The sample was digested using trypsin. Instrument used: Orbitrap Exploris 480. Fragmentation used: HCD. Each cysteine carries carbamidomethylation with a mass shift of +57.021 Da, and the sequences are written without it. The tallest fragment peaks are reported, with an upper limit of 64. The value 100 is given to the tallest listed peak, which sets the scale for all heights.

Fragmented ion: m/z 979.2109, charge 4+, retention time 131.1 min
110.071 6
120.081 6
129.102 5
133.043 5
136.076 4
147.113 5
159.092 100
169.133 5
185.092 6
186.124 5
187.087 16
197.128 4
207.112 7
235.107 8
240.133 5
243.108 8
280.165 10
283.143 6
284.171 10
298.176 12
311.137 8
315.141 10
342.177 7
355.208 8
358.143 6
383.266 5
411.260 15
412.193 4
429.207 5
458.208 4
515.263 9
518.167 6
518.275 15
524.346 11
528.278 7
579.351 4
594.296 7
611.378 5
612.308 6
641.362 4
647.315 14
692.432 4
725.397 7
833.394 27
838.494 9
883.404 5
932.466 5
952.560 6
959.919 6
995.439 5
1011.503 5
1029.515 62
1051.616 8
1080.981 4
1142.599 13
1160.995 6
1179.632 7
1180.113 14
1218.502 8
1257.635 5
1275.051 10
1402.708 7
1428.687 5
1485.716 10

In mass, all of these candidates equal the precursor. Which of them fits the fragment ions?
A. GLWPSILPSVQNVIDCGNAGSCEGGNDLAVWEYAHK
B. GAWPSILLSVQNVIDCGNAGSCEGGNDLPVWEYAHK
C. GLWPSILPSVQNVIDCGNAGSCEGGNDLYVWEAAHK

GAWPSILLSVQNVIDCGNAGSCEGGNDLPVWEYAHK (B). Looking at matched b and y ions, we get 7 for A, 25 for B and 3 for C.

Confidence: 99%
Peaks accounted for: 110.071 immonium H, 129.102 y1-H2O, 133.043 immonium C(cam), 136.076 immonium Y, 147.113 y1, 159.092 immonium W, 169.133 int(PV-CO), 185.092 int(PS), 197.128 int(PV), 207.112 int(YA-CO), 235.107 int(YA), 243.108 int(QN), 280.165 int(PSI-H2O), 284.171 y2, 298.176 int(PSI), 315.141 b3, 342.177 int(VQN), 355.208 y3, 411.260 int(PSIL), 412.193 b4, 429.207 int(SVQN), 515.263 y8²⁺, 518.275 y4, 524.346 int(PSILL), 594.296 b6-H2O, 611.378 int(PSILLS), 612.308 b6, 647.315 y5, 725.397 b7, 833.394 y6, 838.494 b8, 883.404 y24³⁺, 932.466 y7, 959.919 y17²⁺, 995.439 y18²⁺, 1011.503 y8-H2O, 1029.515 y8, 1080.981 y20²⁺, 1142.599 y9, 1160.995 y21²⁺, 1218.502 y22²⁺, 1257.635 y10, 1275.051 y23²⁺, 1428.687 y12, 1485.716 y13